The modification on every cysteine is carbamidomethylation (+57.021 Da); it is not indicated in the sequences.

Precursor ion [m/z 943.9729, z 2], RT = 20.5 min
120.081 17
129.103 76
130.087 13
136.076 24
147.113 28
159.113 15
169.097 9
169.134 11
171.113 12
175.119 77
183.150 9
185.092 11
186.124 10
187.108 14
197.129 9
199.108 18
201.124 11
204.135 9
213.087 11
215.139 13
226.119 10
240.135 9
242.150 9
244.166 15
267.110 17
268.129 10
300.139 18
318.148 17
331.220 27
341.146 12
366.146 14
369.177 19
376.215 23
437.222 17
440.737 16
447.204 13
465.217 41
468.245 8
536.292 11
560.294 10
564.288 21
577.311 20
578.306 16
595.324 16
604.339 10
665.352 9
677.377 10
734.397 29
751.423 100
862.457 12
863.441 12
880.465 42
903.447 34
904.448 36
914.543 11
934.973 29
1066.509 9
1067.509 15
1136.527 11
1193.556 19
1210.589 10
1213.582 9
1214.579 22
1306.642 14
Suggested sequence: VSMFVLGTGDEPPPERR
Match confidence: 99%
Mods: none | Formula: C82H131N23O26S | Calculated monoisotopic mass: 1885.9356 Da | Mass error: -2.3 ppm | Intensity explained: 50% | Bonds covered: 10 of 16 | Protein match: Myoferlin (MYOF, Q9NZM1) | Position in protein: 318-334
Ions assigned: 120.081 = imm(F), 159.113 = a2, 169.097 = b2-H2O, 171.113 = LG internal, 175.119 = y1, 187.108 = b2, 300.139 = b3-H2O, 318.148 = b3, 331.220 = y2, 437.222 = a4, 447.204 = b4-H2O, 465.217 = b4, 536.292 = a5, 564.288 = b5, 577.311 = PPPER internal, 677.377 = b6, 734.397 = b7, 751.423 = y6, 862.457 = y7-H2O, 863.441 = y7-NH3, 880.465 = y7, 934.973 = prec-H2O^2, 1136.527 = b11, 1193.556 = y11-NH3, 1210.589 = y11, 1306.642 = y12-NH3

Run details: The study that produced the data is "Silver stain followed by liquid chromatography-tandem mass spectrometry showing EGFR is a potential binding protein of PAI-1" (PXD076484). Sampled organism(s): Homo sapiens. The peptides result from digestion with trypsin. The fragmentation method was HCD, and the measurements were made on Q Exactive Plus.